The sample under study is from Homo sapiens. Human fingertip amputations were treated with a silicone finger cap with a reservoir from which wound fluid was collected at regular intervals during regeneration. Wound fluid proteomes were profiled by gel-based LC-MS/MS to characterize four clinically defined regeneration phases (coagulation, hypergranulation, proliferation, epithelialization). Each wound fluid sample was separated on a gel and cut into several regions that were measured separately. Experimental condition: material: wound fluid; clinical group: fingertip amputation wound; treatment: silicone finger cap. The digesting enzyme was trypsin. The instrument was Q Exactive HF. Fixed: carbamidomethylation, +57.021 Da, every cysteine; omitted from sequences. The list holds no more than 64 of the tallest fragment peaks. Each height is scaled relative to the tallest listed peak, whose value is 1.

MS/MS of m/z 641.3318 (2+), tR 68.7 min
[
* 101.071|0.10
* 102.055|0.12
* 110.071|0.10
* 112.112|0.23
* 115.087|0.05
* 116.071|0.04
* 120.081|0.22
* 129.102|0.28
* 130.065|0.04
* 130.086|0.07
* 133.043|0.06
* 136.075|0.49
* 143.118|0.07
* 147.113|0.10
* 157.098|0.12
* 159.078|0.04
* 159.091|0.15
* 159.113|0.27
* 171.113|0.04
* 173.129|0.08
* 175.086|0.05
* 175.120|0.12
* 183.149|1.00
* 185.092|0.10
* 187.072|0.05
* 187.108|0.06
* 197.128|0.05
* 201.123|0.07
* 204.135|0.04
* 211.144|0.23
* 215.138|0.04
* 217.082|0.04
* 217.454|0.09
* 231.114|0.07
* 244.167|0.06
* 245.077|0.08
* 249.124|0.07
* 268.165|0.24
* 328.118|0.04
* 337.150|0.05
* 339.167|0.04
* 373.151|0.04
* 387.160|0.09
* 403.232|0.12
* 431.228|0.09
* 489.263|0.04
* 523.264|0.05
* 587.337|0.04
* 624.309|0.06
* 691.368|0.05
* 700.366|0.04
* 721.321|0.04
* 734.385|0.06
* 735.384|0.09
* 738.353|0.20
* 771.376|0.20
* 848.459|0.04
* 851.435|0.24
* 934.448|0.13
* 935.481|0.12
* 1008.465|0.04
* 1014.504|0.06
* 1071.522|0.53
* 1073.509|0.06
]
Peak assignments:
m/z 175.120: y1 +R
m/z 523.264: y4 +GYQ
m/z 624.309: y5 +T
m/z 738.353: y6 +N
m/z 851.435: y7 +L
m/z 1014.504: y8 +Y
m/z 1071.522: y9 +G
m/z 211.144: b2 +(+26.02)-AI
m/z 268.165: b3 +G
m/z 431.228: b4 +Y
m/z 721.321: y6-NH3
m/z 183.149: a2
m/z 403.232: a4
m/z 143.118: IG-CO internal
m/z 159.078: TG internal
m/z 171.113: IG internal
m/z 101.071: Imm-Q
m/z 136.075: Imm-Y
Best hit: (+26.02)-AIGYLNTGYQR - leaning
Neutral mass: 1280.649 Da